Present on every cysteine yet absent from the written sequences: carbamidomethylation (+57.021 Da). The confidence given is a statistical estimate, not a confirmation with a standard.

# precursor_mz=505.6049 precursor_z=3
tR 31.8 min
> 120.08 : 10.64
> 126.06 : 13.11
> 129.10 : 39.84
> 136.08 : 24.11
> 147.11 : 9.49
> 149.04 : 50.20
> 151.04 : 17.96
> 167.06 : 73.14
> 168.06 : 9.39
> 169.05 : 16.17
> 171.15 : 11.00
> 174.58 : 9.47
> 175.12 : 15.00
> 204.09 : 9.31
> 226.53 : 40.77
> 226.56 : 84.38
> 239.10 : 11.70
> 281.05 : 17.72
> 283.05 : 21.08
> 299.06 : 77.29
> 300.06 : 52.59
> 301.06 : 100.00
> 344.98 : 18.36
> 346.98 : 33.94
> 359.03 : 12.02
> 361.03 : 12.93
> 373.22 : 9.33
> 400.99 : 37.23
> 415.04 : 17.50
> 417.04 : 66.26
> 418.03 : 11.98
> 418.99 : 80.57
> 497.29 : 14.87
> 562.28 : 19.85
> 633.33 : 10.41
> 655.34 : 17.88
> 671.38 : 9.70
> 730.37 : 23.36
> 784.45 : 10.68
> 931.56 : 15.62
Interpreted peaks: y1-H2O (129.10); y1 (147.11); b3 (373.22); y5 (562.28); y6 (633.33); b6 (671.38); y7 (730.37)
Best candidate: MKLNIANPATGEQK (confidence 90%)
Theoretical neutral mass: 1513.7923 Da
Precursor error: +0.4 ppm
Backbone bonds with an ion: 6 of 13
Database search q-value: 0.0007
Measured neutral mass: 1513.793 Da

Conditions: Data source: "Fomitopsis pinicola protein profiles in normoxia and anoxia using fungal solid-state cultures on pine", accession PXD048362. The specimen is from Fomitopsis pinicola. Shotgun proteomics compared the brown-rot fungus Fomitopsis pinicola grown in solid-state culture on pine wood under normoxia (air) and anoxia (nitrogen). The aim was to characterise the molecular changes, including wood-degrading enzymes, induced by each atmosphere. Peptides were produced with trypsin as the protease. Acquired on Orbitrap Exploris 480.